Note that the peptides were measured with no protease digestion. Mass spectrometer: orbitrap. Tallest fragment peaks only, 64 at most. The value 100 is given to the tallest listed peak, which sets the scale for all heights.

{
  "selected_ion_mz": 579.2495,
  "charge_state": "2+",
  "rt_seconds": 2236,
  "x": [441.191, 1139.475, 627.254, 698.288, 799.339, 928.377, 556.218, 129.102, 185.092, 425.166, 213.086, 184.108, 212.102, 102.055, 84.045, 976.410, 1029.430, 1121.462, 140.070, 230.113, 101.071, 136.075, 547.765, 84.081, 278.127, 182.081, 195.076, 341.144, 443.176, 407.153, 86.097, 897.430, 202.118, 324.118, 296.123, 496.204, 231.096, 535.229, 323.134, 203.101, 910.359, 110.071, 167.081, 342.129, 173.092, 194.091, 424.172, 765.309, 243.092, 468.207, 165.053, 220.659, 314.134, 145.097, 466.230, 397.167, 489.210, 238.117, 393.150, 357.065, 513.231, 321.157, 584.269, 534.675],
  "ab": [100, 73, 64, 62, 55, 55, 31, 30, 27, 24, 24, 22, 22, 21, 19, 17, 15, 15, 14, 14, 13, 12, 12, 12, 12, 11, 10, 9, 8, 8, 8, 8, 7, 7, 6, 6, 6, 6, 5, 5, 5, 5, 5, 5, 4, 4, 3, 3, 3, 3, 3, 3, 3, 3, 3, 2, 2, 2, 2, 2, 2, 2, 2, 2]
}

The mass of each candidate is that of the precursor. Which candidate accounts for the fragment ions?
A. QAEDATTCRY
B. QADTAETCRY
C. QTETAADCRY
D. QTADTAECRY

Best fit: C
Matched b and y ion counts: 4 for A, 4 for B, 11 for C and 6 for D.

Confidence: secure, 99%
Identified fragments: 84.05 = imm. E-H2O, 101.07 = a1, 102.06 = imm. E, 136.08 = imm. Y, 145.10 = internal TA-CO, 173.09 = internal TA, 182.08 = y1, 202.12 = a2, 203.10 = internal TE-CO, 212.10 = b2-H2O, 213.09 = b2-NH3, 230.11 = b2, 231.10 = internal TE, 314.13 = y5 2+, 321.16 = y2-NH3, 341.14 = b3-H2O, 342.13 = b3-NH3, 441.19 = y3, 443.18 = b4-NH3, 513.23 = b5-H2O, 556.22 = y4, 584.27 = b6-H2O, 627.25 = y5, 698.29 = y6, 799.34 = y7, 928.38 = y8, 976.41 = b9, 1029.43 = y9